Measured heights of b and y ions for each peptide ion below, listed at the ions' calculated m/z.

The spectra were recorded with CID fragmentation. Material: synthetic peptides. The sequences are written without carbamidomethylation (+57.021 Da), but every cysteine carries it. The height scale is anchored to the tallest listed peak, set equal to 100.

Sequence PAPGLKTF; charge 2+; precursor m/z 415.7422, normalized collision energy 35
166.086=3% y_1
169.097=33% b_2
267.134=5% y_2
323.171=4% b_4
331.697=76% y_6^2
333.203=4% b_7^2
367.216=4% y_7^2
395.229=2% y_3
436.255=2% b_5
564.350=5% b_6
565.334=4% y_5
662.387=100% y_6
665.398=2% b_7
733.424=2% y_7

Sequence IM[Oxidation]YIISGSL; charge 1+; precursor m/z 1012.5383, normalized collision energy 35
424.190=26% b_3
476.271=11% y_5
537.274=59% b_4
589.356=9% y_6
650.358=41% b_5
737.390=23% b_6
752.419=61% y_7
794.412=41% b_7
881.444=100% b_8
899.454=22% y_8

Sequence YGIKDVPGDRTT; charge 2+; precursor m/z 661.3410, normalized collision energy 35
221.113=2% y_2
334.176=3% b_3
377.214=12% y_3
462.271=4% b_4
492.241=1% y_4
494.757=32% y_9^2
549.263=7% y_5
551.299=12% y_10^2
577.298=20% b_5
579.809=11% y_11^2
601.812=12% b_11^2
646.315=100% y_6
676.366=36% b_6
745.384=52% y_7
773.419=1% b_7
860.411=63% y_8
945.468=10% b_9
988.506=14% y_9
1101.569=1% b_10

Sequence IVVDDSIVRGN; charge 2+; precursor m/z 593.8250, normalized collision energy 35
190.082=3% y_2
213.160=26% b_2
312.228=9% b_3
346.183=32% y_3
427.255=11% b_4
445.252=42% y_4
487.749=38% y_9^2
499.287=24% b_9^2
527.798=19% b_10^2
537.283=15% y_10^2
542.282=15% b_5
558.336=14% y_5
629.314=7% b_6
645.368=19% y_6
742.398=17% b_7
760.395=22% y_7
841.467=18% b_8
875.422=52% y_8
974.490=100% y_9
997.568=26% b_9
1054.589=9% b_10
1073.559=2% y_10

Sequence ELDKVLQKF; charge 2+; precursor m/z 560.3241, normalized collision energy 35
166.086=12% y_1
243.134=8% b_2
294.181=60% y_2
358.161=6% b_3
381.747=27% y_6^2
413.737=7% b_7^2
422.240=22% y_3
439.261=23% y_7^2
477.785=100% b_8^2
486.256=18% b_4
495.803=28% y_8^2
535.324=54% y_4
585.324=20% b_5
634.392=36% y_5
698.408=26% b_6
762.487=28% y_6
826.467=50% b_7
877.514=39% y_7
954.562=22% b_8

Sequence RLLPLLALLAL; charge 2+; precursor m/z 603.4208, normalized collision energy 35
203.139=1% y_2
316.223=1% y_3
383.277=1% b_3
389.271=1% b_7^2
429.307=2% y_4
445.813=15% b_8^2
500.344=2% y_5
502.355=50% b_9^2
537.874=100% b_10^2
593.413=2% b_5
706.497=2% b_6
777.535=4% b_7
823.565=1% y_8
890.619=7% b_8
1003.703=4% b_9
1074.740=1% b_10

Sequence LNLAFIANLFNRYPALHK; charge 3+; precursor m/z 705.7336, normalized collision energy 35
228.134=11% b_2
341.218=9% b_3
364.708=2% y_6^2
397.256=1% y_3
412.255=7% b_4
442.759=1% y_7^2
499.780=5% y_8^2
559.324=7% b_5
565.346=6% y_5
573.314=5% y_9^2
629.856=10% y_10^2
672.408=6% b_6
686.878=16% y_11^2
694.396=19% b_12^2
722.396=27% y_12^2
728.409=1% y_6
743.445=2% b_7
778.938=50% y_13^2
824.454=2% b_14^2
852.473=100% y_14^2
857.488=1% b_8
887.991=89% y_15^2
916.515=1% b_16^2
944.533=75% y_16^2
970.572=3% b_9
985.044=6% b_17^2
1001.555=9% y_17^2

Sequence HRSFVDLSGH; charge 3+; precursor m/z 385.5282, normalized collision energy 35
147.587=2% b_2^2
156.077=25% y_1
191.103=3% b_3^2
207.111=3% y_4^2
213.098=7% y_2
264.624=20% y_5^2
294.167=4% b_2
300.130=100% y_3
314.172=48% b_5^2
371.685=92% b_6^2
413.214=32% y_4
428.227=30% b_7^2
471.743=12% b_8^2
500.254=32% b_9^2
509.259=24% y_9^2
528.241=76% y_5
627.310=15% y_6
742.363=9% b_6

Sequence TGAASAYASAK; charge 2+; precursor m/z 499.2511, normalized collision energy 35
159.076=14% b_2
218.150=3% y_2
230.114=35% b_3
301.151=27% b_4
305.182=11% y_3
305.663=1% y_6^2
349.179=1% y_7^2
376.219=11% y_4
384.698=1% y_8^2
388.183=9% b_5
420.217=7% y_9^2
448.727=5% y_10^2
459.220=15% b_6
539.282=35% y_5
610.320=44% y_6
622.283=5% b_7
693.320=4% b_8
697.352=100% y_7
768.389=66% y_8
780.352=3% b_9
839.426=31% y_9
851.389=2% b_10
896.447=6% y_10